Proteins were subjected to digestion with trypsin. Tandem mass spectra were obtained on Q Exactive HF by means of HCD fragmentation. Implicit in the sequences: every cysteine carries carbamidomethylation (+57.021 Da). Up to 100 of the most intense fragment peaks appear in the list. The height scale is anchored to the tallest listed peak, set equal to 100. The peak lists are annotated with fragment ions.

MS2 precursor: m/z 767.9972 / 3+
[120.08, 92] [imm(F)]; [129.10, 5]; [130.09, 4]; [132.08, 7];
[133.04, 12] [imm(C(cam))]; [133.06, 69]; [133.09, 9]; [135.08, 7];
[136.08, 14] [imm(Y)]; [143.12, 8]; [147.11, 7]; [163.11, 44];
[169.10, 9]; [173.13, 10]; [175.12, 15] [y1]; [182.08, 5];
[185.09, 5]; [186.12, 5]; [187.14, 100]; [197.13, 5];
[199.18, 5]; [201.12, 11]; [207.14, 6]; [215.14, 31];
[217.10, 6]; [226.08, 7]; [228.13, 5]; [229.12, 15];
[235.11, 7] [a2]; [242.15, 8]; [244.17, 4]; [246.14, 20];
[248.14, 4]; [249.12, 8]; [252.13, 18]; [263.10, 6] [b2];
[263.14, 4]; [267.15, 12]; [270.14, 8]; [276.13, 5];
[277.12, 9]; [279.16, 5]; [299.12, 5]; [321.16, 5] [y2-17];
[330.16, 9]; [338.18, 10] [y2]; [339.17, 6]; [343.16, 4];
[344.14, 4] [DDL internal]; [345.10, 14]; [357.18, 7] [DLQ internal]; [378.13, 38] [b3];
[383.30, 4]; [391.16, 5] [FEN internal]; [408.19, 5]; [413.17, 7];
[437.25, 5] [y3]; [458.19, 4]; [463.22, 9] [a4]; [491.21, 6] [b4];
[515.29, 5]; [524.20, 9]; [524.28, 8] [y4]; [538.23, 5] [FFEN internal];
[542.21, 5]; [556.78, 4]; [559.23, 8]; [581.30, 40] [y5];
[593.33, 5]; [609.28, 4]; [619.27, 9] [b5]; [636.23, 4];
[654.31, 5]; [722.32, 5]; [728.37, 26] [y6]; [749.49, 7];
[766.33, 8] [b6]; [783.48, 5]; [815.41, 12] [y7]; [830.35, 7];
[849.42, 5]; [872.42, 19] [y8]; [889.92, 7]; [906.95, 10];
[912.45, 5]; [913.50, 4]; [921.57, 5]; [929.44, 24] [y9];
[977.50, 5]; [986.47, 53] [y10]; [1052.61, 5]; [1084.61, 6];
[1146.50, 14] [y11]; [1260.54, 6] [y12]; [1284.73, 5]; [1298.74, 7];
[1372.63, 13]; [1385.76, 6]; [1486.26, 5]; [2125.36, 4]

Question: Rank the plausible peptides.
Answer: FDDLQFFENCGGGSFGSVYR
P(correct): 0.99

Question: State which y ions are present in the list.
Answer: y1, y2, y3, y4, y5, y6, y7, y8, y9, y10, y11 and y12.